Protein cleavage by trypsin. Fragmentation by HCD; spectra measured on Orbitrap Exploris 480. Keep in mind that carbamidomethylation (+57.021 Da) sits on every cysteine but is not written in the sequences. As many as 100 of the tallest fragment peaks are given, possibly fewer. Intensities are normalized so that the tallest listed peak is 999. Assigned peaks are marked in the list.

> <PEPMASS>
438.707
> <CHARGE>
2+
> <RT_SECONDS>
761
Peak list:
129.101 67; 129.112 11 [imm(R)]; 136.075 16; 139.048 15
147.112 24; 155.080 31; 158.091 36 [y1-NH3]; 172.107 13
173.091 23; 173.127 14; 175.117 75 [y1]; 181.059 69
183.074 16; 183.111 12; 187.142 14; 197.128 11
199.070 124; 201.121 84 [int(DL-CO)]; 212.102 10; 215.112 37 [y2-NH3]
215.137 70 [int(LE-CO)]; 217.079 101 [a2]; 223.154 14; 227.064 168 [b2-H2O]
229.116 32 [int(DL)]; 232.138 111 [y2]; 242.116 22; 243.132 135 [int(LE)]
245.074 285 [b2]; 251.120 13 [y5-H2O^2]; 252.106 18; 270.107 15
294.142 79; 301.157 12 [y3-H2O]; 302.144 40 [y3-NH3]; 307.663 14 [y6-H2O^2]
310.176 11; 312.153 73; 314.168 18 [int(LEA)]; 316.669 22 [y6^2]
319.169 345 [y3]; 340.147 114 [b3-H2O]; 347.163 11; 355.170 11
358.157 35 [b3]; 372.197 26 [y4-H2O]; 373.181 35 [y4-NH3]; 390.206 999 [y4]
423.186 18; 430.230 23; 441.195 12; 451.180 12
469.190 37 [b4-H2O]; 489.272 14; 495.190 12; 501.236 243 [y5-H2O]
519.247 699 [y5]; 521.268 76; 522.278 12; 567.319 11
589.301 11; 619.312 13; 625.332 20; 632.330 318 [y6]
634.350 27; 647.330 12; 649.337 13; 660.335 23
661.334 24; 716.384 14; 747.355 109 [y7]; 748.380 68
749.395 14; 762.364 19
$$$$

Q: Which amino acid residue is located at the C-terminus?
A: That is arginine (R).

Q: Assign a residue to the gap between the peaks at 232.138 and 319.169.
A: The gap is 87.031, which matches serine (S), residue mass 87.032.

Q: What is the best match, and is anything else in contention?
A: EDLEASGR 99%

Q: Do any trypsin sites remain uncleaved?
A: No missed cleavages.

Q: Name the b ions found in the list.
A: b2 and b3.